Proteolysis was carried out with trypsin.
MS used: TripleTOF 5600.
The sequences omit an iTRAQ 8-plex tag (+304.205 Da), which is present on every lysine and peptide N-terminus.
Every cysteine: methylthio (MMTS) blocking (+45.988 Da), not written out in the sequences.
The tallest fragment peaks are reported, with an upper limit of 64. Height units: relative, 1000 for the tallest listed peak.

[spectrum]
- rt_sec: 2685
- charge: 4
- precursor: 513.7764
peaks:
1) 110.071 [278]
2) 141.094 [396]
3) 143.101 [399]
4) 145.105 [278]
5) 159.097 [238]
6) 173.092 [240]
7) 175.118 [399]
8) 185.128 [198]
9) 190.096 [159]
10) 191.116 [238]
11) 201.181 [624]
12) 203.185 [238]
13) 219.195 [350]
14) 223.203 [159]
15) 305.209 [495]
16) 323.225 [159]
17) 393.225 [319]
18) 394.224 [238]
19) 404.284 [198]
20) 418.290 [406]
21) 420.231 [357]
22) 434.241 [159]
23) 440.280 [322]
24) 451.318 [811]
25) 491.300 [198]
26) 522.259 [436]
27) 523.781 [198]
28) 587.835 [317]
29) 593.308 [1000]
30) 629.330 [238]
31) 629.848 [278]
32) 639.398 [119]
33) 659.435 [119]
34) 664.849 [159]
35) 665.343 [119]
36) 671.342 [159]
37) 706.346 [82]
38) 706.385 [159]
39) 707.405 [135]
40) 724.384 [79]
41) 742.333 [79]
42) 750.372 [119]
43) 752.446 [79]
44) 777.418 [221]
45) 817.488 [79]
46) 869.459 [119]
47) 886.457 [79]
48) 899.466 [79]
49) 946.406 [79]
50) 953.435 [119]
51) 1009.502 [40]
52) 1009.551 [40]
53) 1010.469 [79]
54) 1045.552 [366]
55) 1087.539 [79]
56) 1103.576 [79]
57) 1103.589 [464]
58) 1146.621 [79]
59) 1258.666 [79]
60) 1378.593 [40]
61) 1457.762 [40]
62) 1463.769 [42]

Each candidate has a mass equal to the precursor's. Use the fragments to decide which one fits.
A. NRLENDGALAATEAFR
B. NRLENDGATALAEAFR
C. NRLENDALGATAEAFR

B
Matched b and y ions by option: 6 for A, 9 for B and 6 for C.

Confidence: secure
Ion assignments:
y1: 175.118
y3: 393.225
y4: 522.259
b6 2+: 523.781
y5: 593.308
b9-H2O 2+: 629.330
b10-H2O 2+: 664.849
b10-NH3 2+: 665.343
y6: 706.385
y7: 777.418
b4: 817.488
b7: 1103.576